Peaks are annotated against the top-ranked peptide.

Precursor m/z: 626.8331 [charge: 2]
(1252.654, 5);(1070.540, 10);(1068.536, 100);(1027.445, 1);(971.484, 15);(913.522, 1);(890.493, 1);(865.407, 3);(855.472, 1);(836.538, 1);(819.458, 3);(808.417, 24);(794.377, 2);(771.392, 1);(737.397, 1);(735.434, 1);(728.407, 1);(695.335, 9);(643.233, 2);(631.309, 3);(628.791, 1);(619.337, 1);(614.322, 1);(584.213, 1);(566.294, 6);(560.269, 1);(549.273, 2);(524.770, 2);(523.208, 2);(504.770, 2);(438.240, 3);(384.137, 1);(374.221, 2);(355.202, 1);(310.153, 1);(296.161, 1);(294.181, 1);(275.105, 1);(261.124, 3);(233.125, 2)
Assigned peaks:
mz,ion
1068.536,y9
808.417,y7
971.484,y8
695.335,y6
566.294,y5
1252.654,precursor
631.309,int PYLEQ
261.124,int PY
794.377,int PYLEQY
Top hit: AIPYLEQYAGK, probability 0.99
Mods: none; Theoretical neutral mass: 1251.6499 Da; Observed mass: 1251.652 Da; Order taken from the database: A1-I2, Q7-K11

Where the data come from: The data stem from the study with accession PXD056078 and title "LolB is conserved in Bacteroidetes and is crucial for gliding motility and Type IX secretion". Species of origin: Flavobacterium johnsoniae. Peptides were generated by digestion with trypsin. Note that the instrument was timsTOF Pro.